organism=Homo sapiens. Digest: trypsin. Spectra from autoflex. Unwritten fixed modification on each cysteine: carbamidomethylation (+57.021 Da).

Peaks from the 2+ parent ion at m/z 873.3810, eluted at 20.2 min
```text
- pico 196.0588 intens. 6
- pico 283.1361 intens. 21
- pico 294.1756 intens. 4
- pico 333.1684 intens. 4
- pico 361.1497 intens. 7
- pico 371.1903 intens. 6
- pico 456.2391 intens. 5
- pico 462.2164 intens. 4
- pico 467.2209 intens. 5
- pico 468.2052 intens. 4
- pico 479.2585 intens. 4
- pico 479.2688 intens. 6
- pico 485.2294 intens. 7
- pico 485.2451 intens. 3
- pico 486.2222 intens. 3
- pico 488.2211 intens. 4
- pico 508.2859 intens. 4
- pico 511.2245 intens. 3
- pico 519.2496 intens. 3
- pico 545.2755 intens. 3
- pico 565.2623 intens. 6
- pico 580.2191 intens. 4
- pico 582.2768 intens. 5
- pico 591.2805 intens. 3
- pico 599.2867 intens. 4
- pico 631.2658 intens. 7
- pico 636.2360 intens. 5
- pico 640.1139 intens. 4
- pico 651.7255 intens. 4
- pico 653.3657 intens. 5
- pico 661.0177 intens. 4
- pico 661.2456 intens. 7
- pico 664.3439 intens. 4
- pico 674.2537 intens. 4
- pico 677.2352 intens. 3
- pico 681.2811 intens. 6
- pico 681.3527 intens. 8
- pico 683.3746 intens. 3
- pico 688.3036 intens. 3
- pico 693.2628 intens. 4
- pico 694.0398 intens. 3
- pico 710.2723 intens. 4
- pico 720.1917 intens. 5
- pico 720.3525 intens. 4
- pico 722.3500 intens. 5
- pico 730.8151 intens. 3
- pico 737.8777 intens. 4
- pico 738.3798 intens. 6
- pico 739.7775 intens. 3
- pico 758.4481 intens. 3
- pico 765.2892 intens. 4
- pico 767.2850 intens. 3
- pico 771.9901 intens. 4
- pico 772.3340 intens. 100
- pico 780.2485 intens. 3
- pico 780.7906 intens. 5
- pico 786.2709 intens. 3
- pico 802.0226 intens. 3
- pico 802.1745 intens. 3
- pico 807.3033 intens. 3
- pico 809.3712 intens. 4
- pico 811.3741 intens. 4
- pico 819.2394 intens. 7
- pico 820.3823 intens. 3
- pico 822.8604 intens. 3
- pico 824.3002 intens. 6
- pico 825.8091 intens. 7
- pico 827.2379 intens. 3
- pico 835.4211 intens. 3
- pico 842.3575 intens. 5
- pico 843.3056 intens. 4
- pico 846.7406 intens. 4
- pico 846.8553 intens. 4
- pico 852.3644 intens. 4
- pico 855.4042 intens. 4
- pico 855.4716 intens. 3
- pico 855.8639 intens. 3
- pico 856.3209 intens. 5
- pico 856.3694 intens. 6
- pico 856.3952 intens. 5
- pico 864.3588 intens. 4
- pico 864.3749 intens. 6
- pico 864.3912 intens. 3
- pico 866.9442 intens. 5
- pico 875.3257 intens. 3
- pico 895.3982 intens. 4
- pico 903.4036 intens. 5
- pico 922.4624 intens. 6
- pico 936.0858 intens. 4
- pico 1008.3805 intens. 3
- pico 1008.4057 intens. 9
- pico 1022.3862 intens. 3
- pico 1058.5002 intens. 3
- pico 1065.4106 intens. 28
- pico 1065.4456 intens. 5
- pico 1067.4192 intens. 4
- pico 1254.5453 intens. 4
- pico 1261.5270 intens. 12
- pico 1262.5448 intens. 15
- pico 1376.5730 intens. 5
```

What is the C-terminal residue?
It is lysine (K).

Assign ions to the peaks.
y(6) at 710.2723, y(7) +G at 767.2850, y(8) +G at 824.3002, y(10) +PS at 1008.4057, y(11) +G at 1065.4106, y(13) +PV at 1261.5270, y(13)²⁺ at 631.2658, y(14)²⁺ +N at 688.3036, y(16)²⁺ +PA at 772.3340, y(17)²⁺ +T at 822.8604, b(4) at 371.1903, b(5) +N at 485.2294, b(6) +P at 582.2768, b(7) +V at 681.3527, b(8) +G at 738.3798, b(9) +P at 835.4211, b(10) +S at 922.4624, b(5)-H2O at 467.2209, b(5)-NH3 at 468.2052, b(6)-NH3 at 565.2623, b(8)-H2O at 720.3525, precursor-H2O²⁺ at 864.3749, int(PAN) at 283.1361, int(PANPV) at 479.2585

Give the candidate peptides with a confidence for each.
TTPANPVGPSGGMSDDDK
Certainty: 99%
Alternative assignments: -

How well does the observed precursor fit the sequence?
theoretical_mz=873.3860; error=-5.7 ppm.